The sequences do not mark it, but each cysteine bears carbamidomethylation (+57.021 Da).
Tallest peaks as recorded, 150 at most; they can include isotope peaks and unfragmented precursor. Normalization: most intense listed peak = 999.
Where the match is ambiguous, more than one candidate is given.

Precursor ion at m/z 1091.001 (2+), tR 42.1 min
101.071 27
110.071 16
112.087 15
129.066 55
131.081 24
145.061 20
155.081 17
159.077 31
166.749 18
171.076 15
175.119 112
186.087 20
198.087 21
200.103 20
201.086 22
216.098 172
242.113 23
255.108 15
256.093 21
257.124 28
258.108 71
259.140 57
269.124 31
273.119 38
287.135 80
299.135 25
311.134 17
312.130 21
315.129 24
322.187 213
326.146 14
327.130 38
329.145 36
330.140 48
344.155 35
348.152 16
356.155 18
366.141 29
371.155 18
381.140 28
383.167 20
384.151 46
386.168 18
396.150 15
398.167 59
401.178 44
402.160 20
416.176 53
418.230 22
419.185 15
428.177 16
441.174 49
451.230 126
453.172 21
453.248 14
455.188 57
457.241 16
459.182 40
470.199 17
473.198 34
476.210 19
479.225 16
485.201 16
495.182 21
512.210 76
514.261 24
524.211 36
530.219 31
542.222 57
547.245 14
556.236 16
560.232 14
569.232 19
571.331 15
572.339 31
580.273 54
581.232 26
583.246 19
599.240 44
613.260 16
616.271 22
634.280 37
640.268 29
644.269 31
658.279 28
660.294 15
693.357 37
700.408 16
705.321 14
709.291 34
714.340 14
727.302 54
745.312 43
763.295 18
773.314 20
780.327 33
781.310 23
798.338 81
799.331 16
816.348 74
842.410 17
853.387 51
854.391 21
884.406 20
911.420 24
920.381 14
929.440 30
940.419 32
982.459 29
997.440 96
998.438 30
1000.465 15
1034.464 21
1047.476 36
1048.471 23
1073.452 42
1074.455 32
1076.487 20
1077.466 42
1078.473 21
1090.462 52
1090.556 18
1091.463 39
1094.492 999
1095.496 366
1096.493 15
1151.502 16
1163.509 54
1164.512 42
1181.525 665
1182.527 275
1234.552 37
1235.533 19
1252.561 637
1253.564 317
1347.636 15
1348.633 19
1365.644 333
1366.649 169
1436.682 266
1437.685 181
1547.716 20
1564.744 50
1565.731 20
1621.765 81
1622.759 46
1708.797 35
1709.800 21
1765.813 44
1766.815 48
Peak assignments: 175.119: y1, 322.187: y2, 451.230: y3, 580.273: y4, 693.357: y5, 853.387: y6, 940.419: y7, 997.440: y8, 1094.492: y9, 1181.525: y10, 1252.561: y11, 1365.644: y12, 1436.682: y13, 1564.744: y14, 1621.765: y15, 1708.797: y16, 1765.813: y17, 1047.476: y21 2+, 159.077: b2, 216.098: b3, 287.135: b4, 416.176: b5, 473.198: b6, 560.232: b7, 745.312: b9, 816.348: b10, 929.440: b11, 1000.465: b12, 1076.487: y9-H2O, 1077.466: y9-NH3, 1163.509: y10-H2O, 1234.552: y11-H2O, 1235.533: y11-NH3, 1347.636: y12-H2O, 1547.716: y14-NH3, 198.087: b3-H2O, 269.124: b4-H2O, 398.167: b5-H2O, 455.188: b6-H2O, 542.222: b7-H2O, 599.240: b8-H2O, 727.302: b9-H2O, 798.338: b10-H2O, 911.420: b11-H2O, 982.459: b12-H2O, 131.081: a2, 259.140: a4, 129.066: AG internal, 145.061: GS internal, 155.081: PG internal, 186.087: GQ internal, 200.103: QA internal, 201.086: AE internal, 242.113: SPG internal, 255.108: SGQ-H2O internal, 257.124: GQA internal, 258.108: GAE internal, 273.119: SGQ internal, 315.129: GAEG internal, 329.145: AGAE internal, 330.140: GSGQ internal, 344.155: SGQA internal, 644.269: PGSCLE internal, 101.071: Imm-Q, 112.087: Imm-R-NH3, 854.391: y6 isotope, 998.438: y8 isotope, 1078.473: y9-NH3 isotope, 1095.496: y9 isotope, 1096.493: y9 2nd isotope, 1164.512: y10-H2O isotope, 1182.527: y10 isotope, 1253.564: y11 isotope, 1348.633: y12-H2O isotope, 1366.649: y12 isotope, 1437.685: y13 isotope, 1622.759: y15 isotope, 1709.800: y16 isotope, 1766.815: y17 isotope
Putative peptide: SAGAEGSGQALASPGSCLEEFR 0.99
Chemical formula: C89H141N27O35S
Backbone bonds with an ion: 21 of 21
Measured neutral mass: 2179.987 Da

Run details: Species sampled: Homo sapiens. Conditions of this sample: clinical group: histologically normal; time: adult; material: lung; extract: basic reversed-phase peptide fractionation; method: basic reversed-phase fractionation, LTQ Orbitrap Velos; fraction: 15. For these spectra the fragmentation method was HCD.